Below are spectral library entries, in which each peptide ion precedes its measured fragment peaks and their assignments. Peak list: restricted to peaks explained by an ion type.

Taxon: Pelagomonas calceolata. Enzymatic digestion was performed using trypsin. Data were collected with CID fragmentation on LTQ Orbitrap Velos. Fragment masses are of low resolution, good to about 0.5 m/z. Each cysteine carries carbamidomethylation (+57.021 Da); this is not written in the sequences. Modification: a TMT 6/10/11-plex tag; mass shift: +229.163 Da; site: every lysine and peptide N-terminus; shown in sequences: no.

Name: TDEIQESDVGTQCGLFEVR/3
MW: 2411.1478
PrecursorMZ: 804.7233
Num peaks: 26
274.17 259 y2
403.24 462 y3
550.34 999 y4
551.35 268 y4 M+1
584.06 217 y10²⁺
623.80 317 b9²⁺
633.65 339 y11²⁺
652.53 234 b10²⁺
688.40 662 b4
689.45 222 b4 M+1
694.30 269 b11-H2O²⁺ or b11-NH3²⁺
703.13 290 b11²⁺
720.47 518 y6
758.15 422 b12-H2O²⁺
816.48 377 b5
847.38 650 b13²⁺
880.53 782 y7
881.46 305 y7 M+1
932.41 871 b15²⁺
945.48 250 b6
1070.26 403 b17²⁺
1147.58 541 b8
1166.61 472 y10
1167.61 260 y10 M+1
1246.65 744 b9
1247.63 410 b9 M+1
Probability: 99%

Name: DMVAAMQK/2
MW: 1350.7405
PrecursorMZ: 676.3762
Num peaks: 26
345.17 674 b1
376.25 389 y1
448.25 293 a2
476.21 656 b2
477.21 155 b2 M+1
487.30 141 y2-NH3
504.33 386 y2
547.32 219 a3
575.31 780 b3
576.35 191 b3 M+1
635.37 600 y3
636.37 170 y3 M+1
646.37 626 b4
647.36 188 b4 M+1
706.45 511 y4
707.40 205 y4 M+1
717.38 542 b5
718.39 239 b5 M+1
777.44 999 y5
778.47 363 y5 M+1
848.54 342 b6
876.58 396 y6
877.58 132 y6 M+1
976.46 164 b7
1007.57 252 y7
1008.59 175 y7 M+1
Probability: 99%

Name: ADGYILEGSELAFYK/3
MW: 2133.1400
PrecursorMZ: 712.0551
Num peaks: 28
376.28 368 y1
377.36 62 y1 M+1
496.33 104 b7²⁺
524.94 219 b8²⁺
539.34 652 y2
540.28 145 y2 M+1
559.32 124 b9-H2O²⁺
568.46 97 b9²⁺
623.94 697 b10-H2O²⁺
633.06 250 b10²⁺
636.25 40 b4
680.57 117 b11-H2O²⁺
686.44 511 y3
687.43 179 y3 M+1
725.11 999 b12²⁺
749.43 156 b5
750.43 46 b5 M+1
757.48 231 y4
758.45 86 y4 M+1
798.71 734 b13²⁺
862.50 133 b6
863.59 53 b6 M+1
879.92 168 b14²⁺
991.59 110 b7
992.73 41 b7 M+1
1048.59 56 b8
1264.61 60 b10
1265.73 47 b10 M+1
Probability: 99%

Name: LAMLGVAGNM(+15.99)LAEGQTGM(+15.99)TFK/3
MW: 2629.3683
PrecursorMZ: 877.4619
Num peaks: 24
376.30 281 y1
523.39 276 y2
602.43 999 b10²⁺
624.50 309 y3
694.57 254 b12²⁺
715.53 153 b5
750.20 151 b13-H2O²⁺
814.64 522 b6
815.73 198 b6 M+1
828.60 512 y5
829.53 204 y5 M+1
842.50 169 b15-H2O²⁺
844.81 325 y13²⁺
885.66 266 b7
902.09 447 b16²⁺
929.63 411 y6
1056.72 172 b9
1114.74 264 y8
1115.75 145 y8 M+1
1119.46 310 b20-H2O²⁺
1243.73 193 y9
1316.82 159 b11
1387.91 226 b12
1516.87 191 b13
Probability: 99%